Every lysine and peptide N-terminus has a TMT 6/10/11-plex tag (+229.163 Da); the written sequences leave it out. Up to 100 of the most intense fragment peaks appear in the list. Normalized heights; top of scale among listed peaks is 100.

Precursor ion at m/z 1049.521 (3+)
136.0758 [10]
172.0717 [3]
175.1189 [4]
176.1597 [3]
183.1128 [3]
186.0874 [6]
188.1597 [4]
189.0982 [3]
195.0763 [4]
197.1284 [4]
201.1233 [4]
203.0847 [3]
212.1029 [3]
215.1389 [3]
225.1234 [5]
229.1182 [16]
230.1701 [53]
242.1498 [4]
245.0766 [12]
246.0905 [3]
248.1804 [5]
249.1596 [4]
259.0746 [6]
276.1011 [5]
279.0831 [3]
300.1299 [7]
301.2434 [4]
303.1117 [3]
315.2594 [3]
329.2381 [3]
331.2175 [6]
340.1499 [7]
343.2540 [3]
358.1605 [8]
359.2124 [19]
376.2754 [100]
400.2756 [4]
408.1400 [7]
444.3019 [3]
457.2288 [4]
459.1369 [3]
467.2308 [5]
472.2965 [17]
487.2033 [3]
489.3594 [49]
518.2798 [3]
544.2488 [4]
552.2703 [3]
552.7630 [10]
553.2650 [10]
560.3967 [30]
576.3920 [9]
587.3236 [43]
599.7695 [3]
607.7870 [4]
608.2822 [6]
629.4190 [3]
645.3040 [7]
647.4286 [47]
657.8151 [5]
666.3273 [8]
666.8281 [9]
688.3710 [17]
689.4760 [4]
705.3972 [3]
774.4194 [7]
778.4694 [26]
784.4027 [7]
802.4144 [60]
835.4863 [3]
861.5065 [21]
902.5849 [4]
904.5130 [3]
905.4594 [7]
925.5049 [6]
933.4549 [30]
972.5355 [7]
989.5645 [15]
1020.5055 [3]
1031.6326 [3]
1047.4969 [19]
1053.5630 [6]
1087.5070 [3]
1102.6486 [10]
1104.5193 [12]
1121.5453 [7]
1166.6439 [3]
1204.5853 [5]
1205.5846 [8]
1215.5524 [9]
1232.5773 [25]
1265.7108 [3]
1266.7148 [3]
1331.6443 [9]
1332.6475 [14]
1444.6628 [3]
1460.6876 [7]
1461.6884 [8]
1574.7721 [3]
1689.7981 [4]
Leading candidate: EIDTNMNGQVELDEYLQM[+15.9949]MSAIK
Assignment confidence: confident, 99%
PTMs: oxidation on M18; Elemental formula: C128[13C]8H222N30[15N]2O46S3; Intensity explained: 80%; Neutral mass: 3145.541 Da; Order not shown by the fragments: L12-Y15
Peak assignments: {"Imm-Y": 136.0758, "int. NG": 172.0717, "int. GQ": 186.0874, "int. ID-CO": 201.1233, "int. ID": 229.1182, "intact tag": 230.1701, "int. LQ": 242.1498, "int. DE": 245.0766, "int. NM": 246.0905, "int. QM[+15.9949]": 276.1011, "int. M[+15.9949]M": 279.0831, "int. NGQ": 300.1299, "int. MNG": 303.1117, "a1": 331.2175, "int. ELD-H2O": 340.1499, "int. ELD": 358.1605, "b1": 359.2124, "y1": 376.2754, "int. DEY": 408.1400, "a2": 444.3019, "int. VELD": 457.2288, "b2": 472.2965, "int. ELDE": 487.2033, "y2": 489.3594, "y7-H2O 2+": 518.2798, "y3": 560.3967, "b3": 587.3236, "y4-H2O": 629.4190, "y4": 647.4286, "b4": 688.3710, "a5": 774.4194, "y5": 778.4694, "b5-H2O": 784.4027, "b5": 802.4144, "y6-CH4SO": 861.5065, "a6": 905.4594, "y6": 925.5049, "b6": 933.4549, "y7-CH4SO": 989.5645, "b7": 1047.4969, "y7": 1053.5630, "y8-CH4SO": 1102.6486, "b8": 1104.5193, "y8": 1166.6439, "a9": 1204.5853, "a9 M+1": 1205.5846, "b9-NH3": 1215.5524, "b9": 1232.5773, "y9-CH4SO": 1265.7108, "y9-CH4SO M+1": 1266.7148, "b10": 1331.6443, "b10 M+1": 1332.6475, "b11": 1460.6876, "b11 M+1": 1461.6884}

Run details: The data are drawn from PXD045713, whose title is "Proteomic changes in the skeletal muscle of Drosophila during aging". Species: Drosophila melanogaster. Sample conditions: run type: fraction series; strain: w1118; material: thorax (skeletal muscle), male; mixed conditions: age 1 week and 8 weeks; fraction: 15. The digestion used trypsin. MS instrument: Orbitrap Fusion | fragmentation: HCD.